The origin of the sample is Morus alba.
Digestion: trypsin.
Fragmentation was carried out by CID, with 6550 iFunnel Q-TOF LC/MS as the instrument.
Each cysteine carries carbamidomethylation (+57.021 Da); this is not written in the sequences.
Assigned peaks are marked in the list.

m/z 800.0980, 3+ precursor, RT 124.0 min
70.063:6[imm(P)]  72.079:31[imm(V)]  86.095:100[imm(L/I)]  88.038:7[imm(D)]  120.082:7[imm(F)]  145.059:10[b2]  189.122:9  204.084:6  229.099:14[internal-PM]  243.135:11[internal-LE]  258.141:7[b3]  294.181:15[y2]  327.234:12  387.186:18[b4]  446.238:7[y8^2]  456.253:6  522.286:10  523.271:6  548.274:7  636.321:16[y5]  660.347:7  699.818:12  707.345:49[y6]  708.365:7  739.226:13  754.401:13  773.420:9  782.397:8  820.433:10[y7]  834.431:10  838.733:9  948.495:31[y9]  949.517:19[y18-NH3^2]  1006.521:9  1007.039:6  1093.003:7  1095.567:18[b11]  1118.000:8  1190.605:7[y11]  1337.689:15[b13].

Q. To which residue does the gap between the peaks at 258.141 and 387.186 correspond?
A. The interval measures 129.045 and matches glutamate (E), residue mass 129.043.

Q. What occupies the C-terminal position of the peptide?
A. It is lysine (K).

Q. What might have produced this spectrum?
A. SGLEPGNLLDVLELGAIANPMFK (99%)

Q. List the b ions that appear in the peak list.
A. b2, b3, b4, b11 and b13.

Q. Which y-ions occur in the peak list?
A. y2, y5, y6, y7, y8, y9 and y11.